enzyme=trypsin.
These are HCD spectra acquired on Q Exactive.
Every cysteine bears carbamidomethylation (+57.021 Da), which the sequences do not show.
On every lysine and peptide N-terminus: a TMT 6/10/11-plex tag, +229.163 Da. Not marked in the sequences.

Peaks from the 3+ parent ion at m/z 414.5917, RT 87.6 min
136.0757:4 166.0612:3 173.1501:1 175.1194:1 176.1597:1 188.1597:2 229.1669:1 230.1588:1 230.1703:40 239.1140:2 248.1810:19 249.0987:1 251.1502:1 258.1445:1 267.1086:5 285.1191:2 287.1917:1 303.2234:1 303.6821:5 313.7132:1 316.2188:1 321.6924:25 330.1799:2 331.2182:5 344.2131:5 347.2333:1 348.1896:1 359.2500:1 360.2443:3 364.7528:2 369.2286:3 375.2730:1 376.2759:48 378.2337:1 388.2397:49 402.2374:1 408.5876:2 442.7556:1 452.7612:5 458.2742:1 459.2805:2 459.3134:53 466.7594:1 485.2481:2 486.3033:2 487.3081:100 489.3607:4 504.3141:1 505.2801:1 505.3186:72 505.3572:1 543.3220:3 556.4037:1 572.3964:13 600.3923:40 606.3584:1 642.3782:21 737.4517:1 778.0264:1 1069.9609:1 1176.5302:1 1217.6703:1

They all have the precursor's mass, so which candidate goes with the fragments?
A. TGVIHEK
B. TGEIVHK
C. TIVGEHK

Option A. How many b and y ions does each candidate match? 11 for A, 3 for B and 5 for C.

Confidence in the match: high, 99%
Ions assigned: 376.28 is y1, 505.32 is y2, 642.38 is y3, 321.69 is y3^2, 378.23 is y4^2, 331.22 is b1, 388.24 is b2, 487.31 is b3, 600.39 is b4, 737.45 is b5, 369.23 is b5^2, 359.25 is y1-NH3, 303.22 is a1, 360.24 is a2, 459.31 is a3, 572.40 is a4, 408.59 is precursor-H2O^3, 239.11 is int HE-CO, 249.10 is int HE-H2O, 251.15 is int IH, 267.11 is int HE, 230.17 is whole tag